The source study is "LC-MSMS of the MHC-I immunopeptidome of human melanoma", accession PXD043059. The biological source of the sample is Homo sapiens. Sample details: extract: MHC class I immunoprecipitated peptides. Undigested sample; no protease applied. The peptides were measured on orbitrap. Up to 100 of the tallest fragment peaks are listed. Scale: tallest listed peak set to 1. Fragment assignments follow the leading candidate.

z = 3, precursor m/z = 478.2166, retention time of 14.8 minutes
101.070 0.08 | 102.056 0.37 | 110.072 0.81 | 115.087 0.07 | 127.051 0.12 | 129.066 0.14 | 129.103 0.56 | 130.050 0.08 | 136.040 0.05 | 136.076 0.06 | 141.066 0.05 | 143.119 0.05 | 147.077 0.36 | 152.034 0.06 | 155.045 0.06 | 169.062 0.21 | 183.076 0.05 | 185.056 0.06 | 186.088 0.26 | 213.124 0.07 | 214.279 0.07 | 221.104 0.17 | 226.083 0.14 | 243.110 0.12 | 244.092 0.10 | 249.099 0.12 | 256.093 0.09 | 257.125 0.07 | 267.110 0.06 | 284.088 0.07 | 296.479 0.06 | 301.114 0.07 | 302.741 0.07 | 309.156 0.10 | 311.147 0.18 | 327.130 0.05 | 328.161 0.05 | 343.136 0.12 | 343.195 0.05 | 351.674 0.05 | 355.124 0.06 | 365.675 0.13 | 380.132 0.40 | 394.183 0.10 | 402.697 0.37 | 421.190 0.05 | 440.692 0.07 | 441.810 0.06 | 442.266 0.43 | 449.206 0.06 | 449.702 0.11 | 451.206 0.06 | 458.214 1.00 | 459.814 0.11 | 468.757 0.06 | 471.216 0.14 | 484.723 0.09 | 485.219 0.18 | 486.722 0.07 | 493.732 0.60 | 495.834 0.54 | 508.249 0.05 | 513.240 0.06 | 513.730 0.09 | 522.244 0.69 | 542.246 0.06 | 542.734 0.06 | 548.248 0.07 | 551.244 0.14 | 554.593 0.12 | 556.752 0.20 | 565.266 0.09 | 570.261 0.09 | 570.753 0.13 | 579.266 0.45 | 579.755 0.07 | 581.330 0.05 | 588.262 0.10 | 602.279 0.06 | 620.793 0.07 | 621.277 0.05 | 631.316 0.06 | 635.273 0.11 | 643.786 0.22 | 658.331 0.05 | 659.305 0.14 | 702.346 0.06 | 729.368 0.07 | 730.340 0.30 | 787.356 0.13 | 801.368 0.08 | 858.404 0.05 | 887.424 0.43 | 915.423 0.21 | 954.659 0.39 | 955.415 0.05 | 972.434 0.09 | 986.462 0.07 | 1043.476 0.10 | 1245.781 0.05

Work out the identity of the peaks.
101.070 (imm. Q), 102.056 (imm. E), 110.072 (imm. H), 129.066 (y2-H2O), 147.077 (y2), 169.062 (b2-NH3), 186.088 (b2), 226.083 (b3-NH3), 243.110 (b3), 244.092 (internal-NE), 257.125 (internal-QGA), 301.114 (internal-GNE), 328.161 (internal-AAGQ), 365.675 (b8++), 394.183 (b9++), 449.206 (b10-H2O++), 449.702 (b10-NH3++), 451.206 (b5), 458.214 (b10++), 484.723 (b11-H2O++), 485.219 (b11-NH3++), 493.732 (b11++), 513.240 (b12-H2O++), 513.730 (b12-NH3++), 522.244 (b12++), 551.244 (y12-H2O++), 570.261 (b6-H2O), 570.753 (b13-NH3++), 579.266 (b13++), 588.262 (b6), 635.273 (b14-NH3++), 643.786 (b14++), 659.305 (b7), 702.346 (a8), 730.340 (b8), 787.356 (b9), 887.424 (a10), 915.423 (b10), 986.462 (b11), 1043.476 (b12)

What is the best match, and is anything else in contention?
GQGAHHAAGQAGNEAG
Confidence: confident
Runners-up: none in contention

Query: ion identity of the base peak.
m/z 458.214 is due to b10++, that is, the first 10 residues (GQGAHHAAGQ), charge 2+.